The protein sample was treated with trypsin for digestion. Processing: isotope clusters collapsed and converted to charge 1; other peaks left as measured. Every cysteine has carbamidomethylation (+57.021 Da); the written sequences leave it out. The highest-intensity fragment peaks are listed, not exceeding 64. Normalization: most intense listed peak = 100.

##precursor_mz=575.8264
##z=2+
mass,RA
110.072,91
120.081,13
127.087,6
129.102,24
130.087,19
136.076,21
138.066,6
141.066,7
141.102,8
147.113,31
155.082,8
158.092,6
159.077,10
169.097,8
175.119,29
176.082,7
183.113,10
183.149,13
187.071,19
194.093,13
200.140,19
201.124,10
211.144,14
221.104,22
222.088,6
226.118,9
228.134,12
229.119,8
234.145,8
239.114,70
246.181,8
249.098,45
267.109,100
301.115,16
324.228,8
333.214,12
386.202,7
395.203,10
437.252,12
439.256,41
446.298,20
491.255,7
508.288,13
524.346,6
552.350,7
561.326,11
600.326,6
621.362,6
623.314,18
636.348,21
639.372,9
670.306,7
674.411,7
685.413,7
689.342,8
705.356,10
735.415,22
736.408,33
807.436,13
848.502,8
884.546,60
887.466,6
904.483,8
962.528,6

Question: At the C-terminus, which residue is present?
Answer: Lysine, K.

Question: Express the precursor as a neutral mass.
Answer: 1149.638 Da, calculated as (m/z − 1.00728) × 2.

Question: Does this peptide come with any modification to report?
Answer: None to report.

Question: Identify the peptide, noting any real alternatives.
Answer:
1) HEPLLDLSVK [0.99]

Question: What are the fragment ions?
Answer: 110.072 imm H | 129.102 y1-H2O | 130.087 y1-NH3 | 147.113 y1 | 183.113 int. LS-H2O | 183.149 int. PL-CO | 201.124 int. LS | 211.144 int. PL | 229.119 int. LD | 239.114 a2 | 246.181 y2 | 249.098 b2-H2O | 267.109 b2 | 324.228 int. PLL | 333.214 y3 | 439.256 int. PLLD | 446.298 y4 | 561.326 y5 | 639.372 int. PLLDLS | 674.411 y6 | 705.356 b6 | 884.546 y8 | 887.466 b8-H2O

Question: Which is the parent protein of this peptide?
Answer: LOW QUALITY PROTEIN: uncharacterized protein LOC118275051 (LOC118275051, A0A9R0DSL1, Spodoptera frugiperda), residues 1147 to 1156; number of other genes with the same peptide: 2.

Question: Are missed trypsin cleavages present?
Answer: None were missed.

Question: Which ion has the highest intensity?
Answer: m/z 267.109 is assigned as b2, that is, the first 2 residues (HE), charge 1+.

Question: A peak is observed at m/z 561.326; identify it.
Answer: m/z 561.326 is identified as y5, representing the last 5 residues (DLSVK), charge 1+.